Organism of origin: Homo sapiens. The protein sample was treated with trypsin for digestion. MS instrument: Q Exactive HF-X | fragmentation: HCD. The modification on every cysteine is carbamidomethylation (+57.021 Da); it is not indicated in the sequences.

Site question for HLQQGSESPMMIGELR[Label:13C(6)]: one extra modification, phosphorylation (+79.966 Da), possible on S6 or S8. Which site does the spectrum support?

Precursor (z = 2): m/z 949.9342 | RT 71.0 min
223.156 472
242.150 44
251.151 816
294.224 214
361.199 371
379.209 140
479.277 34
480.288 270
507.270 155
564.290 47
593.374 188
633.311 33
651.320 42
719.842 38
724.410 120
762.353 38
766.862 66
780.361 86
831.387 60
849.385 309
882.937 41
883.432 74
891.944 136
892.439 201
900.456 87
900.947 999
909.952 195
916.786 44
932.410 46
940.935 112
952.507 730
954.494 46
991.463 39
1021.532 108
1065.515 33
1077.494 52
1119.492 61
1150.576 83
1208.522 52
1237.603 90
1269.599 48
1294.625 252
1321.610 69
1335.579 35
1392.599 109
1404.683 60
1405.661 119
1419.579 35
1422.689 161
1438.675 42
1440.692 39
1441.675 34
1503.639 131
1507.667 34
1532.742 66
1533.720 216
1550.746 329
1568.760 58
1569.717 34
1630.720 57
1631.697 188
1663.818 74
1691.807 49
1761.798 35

Modification at S8 explains b6 at 651.320, b7 at 780.361 and y9 at 1119.492; modification at S6 does not. HLQQGSES[Phospho]PMMIGELR[Label:13C(6)], with S8 as the site.

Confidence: 99%
Peak assignments:
ion	m/z
a2	223.156
int. LQ	242.150
b2	251.151
y2	294.224
b3-H2O	361.199
b3	379.209
a4	479.277
y4	480.288
b4	507.270
b5	564.290
y5	593.374
b6-H2O	633.311
b6	651.320
y6	724.410
b7-H2O	762.353
b7	780.361
b8-H3PO4	849.385
p-H3PO4++	900.947
p-H2O++	940.935
y8	952.507
y9-H3PO4	1021.532
y9	1119.492
y10-H3PO4	1150.576
b11-H3PO4	1208.522
y11-H3PO4	1237.603
y12-H3PO4	1294.625
b12-H3PO4	1321.610
y11	1335.579
y12	1392.599
b12	1419.579
y13-H3PO4	1422.689
y13-NH3	1503.639
b14-H3PO4	1507.667
y14-H3PO4	1550.746
y14-H2O	1630.720
y14-NH3	1631.697
y15-H3PO4	1663.818
y15	1761.798